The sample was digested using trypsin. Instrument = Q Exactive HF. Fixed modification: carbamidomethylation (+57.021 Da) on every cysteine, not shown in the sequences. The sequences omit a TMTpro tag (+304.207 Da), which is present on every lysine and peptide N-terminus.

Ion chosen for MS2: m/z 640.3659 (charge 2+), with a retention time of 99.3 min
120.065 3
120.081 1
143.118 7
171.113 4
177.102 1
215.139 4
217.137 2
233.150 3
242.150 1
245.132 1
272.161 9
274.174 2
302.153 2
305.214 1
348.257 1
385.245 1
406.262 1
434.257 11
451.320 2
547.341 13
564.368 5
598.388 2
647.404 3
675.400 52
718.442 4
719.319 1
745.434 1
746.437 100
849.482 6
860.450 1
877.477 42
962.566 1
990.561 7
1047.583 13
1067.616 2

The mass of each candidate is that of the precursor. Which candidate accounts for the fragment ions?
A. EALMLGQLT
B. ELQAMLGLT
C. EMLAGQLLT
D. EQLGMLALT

B (ELQAMLGLT).

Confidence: firm
Interpreted peaks:
120.07	y1
143.12	internal LG-CO
171.11	internal LG
215.14	y2-H2O
217.14	internal ML-CO
233.15	y2
242.15	internal LQ
245.13	internal ML
272.16	y3-H2O
302.15	internal MLG
305.21	cleaved tag
385.25	y4-H2O
406.26	a1
434.26	b1
547.34	b2
647.40	a3
675.40	b3
718.44	a4
746.44	b4
849.48	a5
860.45	b5-NH3
877.48	b5
962.57	a6
990.56	b6
1047.58	b7